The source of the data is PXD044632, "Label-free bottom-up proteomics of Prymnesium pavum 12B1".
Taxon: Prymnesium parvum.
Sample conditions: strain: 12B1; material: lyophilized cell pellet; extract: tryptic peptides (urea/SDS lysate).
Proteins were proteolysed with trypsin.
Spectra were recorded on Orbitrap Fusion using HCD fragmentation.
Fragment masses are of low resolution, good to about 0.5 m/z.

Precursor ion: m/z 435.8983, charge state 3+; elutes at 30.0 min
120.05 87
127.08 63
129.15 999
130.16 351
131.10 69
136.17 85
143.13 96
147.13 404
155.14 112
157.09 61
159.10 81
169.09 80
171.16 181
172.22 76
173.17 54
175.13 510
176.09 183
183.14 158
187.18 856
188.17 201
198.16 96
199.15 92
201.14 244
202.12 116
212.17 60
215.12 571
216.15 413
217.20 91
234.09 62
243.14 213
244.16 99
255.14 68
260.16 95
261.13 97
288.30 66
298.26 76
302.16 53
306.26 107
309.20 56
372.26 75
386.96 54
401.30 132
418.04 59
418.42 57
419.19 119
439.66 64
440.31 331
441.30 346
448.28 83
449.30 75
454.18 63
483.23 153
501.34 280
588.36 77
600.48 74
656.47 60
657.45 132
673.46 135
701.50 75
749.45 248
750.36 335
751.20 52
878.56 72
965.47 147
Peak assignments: y1 at 147.13 | y2 at 260.16 | y4 at 448.28 | y7 at 749.45 | y9 2+ at 483.23 | b2 at 243.14 | b7 2+ at 372.26 | y1-H2O at 129.15 | a2 at 215.12 | a4 at 401.30
Proposed peptide: LEVSKGEDSTLK
How sure: high
Elemental formula: C55H96N14O22
Explained intensity: 28%
Backbone bonds with an ion: 7 of 11
Organism: Prymnesium parvum
Neutral mass: 1304.673 Da
Residues whose order the peaks leave open: L1-E2, S4-K5, G6-E7, S9-T10